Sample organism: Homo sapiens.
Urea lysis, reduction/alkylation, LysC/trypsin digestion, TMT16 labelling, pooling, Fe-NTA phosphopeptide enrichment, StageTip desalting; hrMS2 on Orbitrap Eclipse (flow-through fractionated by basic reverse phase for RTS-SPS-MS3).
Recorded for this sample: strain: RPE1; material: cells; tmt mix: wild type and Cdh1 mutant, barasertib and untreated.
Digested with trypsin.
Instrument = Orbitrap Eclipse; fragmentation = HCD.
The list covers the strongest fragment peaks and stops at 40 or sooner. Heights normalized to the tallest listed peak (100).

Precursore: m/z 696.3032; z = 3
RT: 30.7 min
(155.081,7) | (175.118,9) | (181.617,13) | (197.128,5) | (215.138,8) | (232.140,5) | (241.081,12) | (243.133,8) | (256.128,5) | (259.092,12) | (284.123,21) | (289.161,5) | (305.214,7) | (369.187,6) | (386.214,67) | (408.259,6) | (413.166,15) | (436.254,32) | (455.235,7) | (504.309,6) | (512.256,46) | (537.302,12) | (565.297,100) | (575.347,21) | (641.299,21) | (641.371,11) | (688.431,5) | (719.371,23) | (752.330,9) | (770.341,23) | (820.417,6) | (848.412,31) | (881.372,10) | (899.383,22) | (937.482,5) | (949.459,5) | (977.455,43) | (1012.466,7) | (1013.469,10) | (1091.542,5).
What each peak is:
| m/z | ion |
|---|---|
| 175.118 | y1 |
| 232.140 | y2 |
| 289.161 | y3 |
| 386.214 | y4 |
| 436.254 | b1 |
| 565.297 | b2 |
| 719.371 | b4 |
| 848.412 | b5 |
| 977.455 | b6 |
| 369.187 | y4-NH3 |
| 455.235 | y5-H3PO4 |
| 512.256 | y6-H3PO4 |
| 641.299 | y7-H3PO4 |
| 770.341 | y8-H3PO4 |
| 899.383 | y9-H3PO4 |
| 1012.466 | y10-H3PO4 |
| 408.259 | a1 |
| 537.302 | a2 |
| 820.417 | a5 |
| 949.459 | a6 |
| 155.081 | PG internal |
| 215.138 | EL-CO internal |
| 241.081 | EE-H2O internal |
| 243.133 | EL internal |
| 259.092 | EE internal |
| 284.123 | EPG internal |
| 413.166 | EPGE internal |
| 305.214 | intact tag |
Top hit: [TMTpro]-MEPGEELEEEGS[Phospho]PGGR, probability 99%
Formula: C76[13C]7H133N20[15N]2O36PS | Intensity explained: 84% | Cleavages seen: 9 of 15 | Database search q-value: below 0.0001 | Source protein: UPF0696 protein C11orf68 (C11orf68, Q9H3H3) | Position in protein: 42-57 | Taxon: Homo sapiens